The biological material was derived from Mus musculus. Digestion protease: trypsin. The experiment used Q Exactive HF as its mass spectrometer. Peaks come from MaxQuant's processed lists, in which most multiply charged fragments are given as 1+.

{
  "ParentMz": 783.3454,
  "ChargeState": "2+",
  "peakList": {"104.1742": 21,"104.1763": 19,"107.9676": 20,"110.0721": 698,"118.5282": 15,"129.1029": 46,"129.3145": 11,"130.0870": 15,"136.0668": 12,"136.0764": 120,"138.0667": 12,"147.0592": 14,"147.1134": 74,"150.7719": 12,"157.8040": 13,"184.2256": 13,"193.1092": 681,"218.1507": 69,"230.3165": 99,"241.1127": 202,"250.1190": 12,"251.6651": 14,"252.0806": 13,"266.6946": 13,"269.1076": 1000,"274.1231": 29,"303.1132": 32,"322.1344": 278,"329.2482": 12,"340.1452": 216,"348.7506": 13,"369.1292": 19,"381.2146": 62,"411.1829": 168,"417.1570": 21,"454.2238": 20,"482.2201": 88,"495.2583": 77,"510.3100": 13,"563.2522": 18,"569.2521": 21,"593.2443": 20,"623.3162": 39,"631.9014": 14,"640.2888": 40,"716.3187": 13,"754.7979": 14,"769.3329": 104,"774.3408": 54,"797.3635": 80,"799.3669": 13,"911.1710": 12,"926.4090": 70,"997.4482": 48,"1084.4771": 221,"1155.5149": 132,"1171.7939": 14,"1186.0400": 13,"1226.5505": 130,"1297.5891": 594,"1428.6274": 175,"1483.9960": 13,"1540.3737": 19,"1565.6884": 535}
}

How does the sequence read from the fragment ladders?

The precursor at m/z 783.3454, charge 2+, has a neutral mass of 1564.676 Da.

Starting from water plus a proton (19.018), the y series reads from the C-terminus:
y1 147.1134: +128.0956 = K
y2 218.1507: +71.0373 = A
y3 381.2146: +163.0639 = Y
y4 495.2583: +114.0437 = N
y5 623.3162: +128.0579 = Q
y 797.3635: +174.0473 = maybe S + S
y 926.4090: +129.0455 = E
y 997.4482: +71.0392 = A
y 1084.4771: +87.0289 = S
y 1155.5149: +71.0378 = A
y 1226.5505: +71.0356 = A
y 1297.5891: +71.0386 = A
y 1428.6274: +131.0383 = M
Step from the last y ion to MH+: 137.06 = H

Beginning at a proton (1.007), read the b ions from the N-terminus:
b2 269.1076: +268.1003 = possibly H + M (order not shown)
b3 340.1452: +71.0376 = A
b4 411.1829: +71.0377 = A
b5 482.2201: +71.0372 = A
b6 569.2521: +87.0320 = S
b7 640.2888: +71.0367 = A
b8 769.3329: +129.0441 = E

Together the steps give HMAAASAE(174.0473 Da)QNYAK, with each open stretch written as its mass.

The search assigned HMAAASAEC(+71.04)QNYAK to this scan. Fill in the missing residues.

174.0473 = C(+71.04) (calculated 174.046)
The peptide's calculated mass is 1564.676 Da.

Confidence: 90%
Fragment ions:
269.1076	b2+
110.0721	Imm-H
1297.5891	y12+
1565.6884	parent+
322.1344	b3-H2O+
1084.4771	y9+
340.1452	b3+
241.1127	a2+
1428.6274	y13+
411.1829	b4+
1155.5149	y10+
1226.5505	y11+
136.0764	Imm-Y
769.3329	b8+
482.2201	b5+
797.3635	y6+
495.2583	y4+
147.1134	y1+
926.4090	y7+
218.1507	y2+
381.2146	y3+
774.3408	parent-H2O++
997.4482	y8+
129.1029	y1-H2O+
640.2888	b7+
623.3162	y5+
303.1132	internal-C(+71.04)Q
274.1231	internal-MAA
417.1570	internal-C(+71.04)QN
569.2521	b6+
454.2238	a5+
593.2443	b11++
130.0870	y1-NH3+